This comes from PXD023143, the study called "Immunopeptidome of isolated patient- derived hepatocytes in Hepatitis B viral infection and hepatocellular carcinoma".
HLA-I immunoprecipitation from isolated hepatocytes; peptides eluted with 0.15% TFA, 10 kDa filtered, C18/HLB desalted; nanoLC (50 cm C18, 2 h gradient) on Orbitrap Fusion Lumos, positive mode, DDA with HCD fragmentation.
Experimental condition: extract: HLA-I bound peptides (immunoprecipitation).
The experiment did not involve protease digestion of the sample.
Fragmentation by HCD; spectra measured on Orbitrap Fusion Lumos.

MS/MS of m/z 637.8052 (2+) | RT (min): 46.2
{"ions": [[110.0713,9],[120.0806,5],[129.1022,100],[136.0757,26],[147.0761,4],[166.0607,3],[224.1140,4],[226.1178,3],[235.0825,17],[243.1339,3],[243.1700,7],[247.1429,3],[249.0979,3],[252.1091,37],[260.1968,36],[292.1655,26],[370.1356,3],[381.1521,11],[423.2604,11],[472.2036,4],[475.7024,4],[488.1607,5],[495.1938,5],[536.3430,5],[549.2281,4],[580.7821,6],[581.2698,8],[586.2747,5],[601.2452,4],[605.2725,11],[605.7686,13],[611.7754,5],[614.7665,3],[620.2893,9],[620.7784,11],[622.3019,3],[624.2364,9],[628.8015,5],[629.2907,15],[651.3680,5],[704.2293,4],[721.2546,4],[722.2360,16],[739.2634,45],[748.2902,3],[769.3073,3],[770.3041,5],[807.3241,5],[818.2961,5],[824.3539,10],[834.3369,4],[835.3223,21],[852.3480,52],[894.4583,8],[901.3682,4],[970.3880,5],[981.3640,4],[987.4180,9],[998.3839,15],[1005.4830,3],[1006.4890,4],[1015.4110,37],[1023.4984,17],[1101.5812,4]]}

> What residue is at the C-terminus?
Leucine or isoleucine, written L/I.

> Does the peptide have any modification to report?
None to report.

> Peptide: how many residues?
The peptide has 10 residues.

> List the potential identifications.
NHENEDIYKL (99%)

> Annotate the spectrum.
immonium H (110.0713); immonium Y (136.0757); a2 (224.1140); b2-NH3 (235.0825); y2-NH3 (243.1700); b2 (252.1091); y2 (260.1968); int YK (292.1655); b6(2+) (370.1356); b3 (381.1521); y3 (423.2604); int NEDI (472.2036); int ENED (488.1607); b4 (495.1938); y4 (536.3430); y9(2+) (580.7821); b5 (624.2364); precursor-H2O(2+) (628.8015); precursor-NH3(2+) (629.2907); y5 (651.3680); b6-H2O (721.2546); b6-NH3 (722.2360); b6 (739.2634); a7 (824.3539); b7-H2O (834.3369); b7-NH3 (835.3223); b7 (852.3480); y7 (894.4583); a8 (987.4180); b8-NH3 (998.3839); y8-H2O (1005.4830); y8-H2O 13C (1006.4890); b8 (1015.4110); y8 (1023.4984)

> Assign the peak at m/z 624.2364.
m/z 624.2364 corresponds to b5, i.e. the first 5 residues (NHENE), charge 1+.

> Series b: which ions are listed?
b2, b3, b4, b5, b6, b7 and b8.

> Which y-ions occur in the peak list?
y2, y3, y4, y5, y7, y8 and y9.

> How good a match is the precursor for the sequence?
The computed m/z is 637.8042; the error is therefore +1.5 ppm.